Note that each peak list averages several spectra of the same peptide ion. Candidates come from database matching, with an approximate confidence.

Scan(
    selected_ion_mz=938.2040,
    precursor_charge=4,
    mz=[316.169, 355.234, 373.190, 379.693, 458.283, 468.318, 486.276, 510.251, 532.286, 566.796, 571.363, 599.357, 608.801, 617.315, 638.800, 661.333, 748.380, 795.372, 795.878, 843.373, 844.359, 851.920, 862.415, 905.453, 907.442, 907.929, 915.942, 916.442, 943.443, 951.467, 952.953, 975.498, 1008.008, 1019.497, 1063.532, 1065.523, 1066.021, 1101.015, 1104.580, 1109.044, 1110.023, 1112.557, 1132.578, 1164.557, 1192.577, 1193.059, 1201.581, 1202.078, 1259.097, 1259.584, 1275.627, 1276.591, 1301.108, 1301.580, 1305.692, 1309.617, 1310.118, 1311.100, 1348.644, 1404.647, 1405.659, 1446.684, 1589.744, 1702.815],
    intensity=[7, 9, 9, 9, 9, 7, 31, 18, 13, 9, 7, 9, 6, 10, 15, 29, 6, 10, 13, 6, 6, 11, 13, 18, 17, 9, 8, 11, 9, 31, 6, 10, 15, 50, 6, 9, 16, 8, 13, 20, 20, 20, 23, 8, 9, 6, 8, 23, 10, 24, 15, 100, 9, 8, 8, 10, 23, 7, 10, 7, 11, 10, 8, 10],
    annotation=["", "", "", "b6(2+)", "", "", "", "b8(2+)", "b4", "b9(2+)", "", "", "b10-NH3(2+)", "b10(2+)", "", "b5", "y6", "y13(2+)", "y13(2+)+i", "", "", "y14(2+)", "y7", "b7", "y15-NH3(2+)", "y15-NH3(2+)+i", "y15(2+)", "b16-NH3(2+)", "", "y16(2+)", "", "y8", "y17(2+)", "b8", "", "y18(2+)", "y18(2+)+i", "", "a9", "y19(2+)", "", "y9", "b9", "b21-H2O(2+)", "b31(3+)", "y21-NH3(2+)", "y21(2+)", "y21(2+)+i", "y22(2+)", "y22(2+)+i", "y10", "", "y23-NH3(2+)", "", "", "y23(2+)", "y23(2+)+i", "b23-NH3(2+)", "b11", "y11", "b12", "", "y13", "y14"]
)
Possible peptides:
1. IRFDEPFNITDGQSDLAQLNAEYHLNSQWTAR | almost certain, 99%
Chemical formula: C165H245N47O54; Share of listed intensity explained: 68%; Stretches of unproven order: I1-D4, N20-A21, S27-A31

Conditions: The sample analysed here came from Escherichia coli. Ions fragmented via HCD.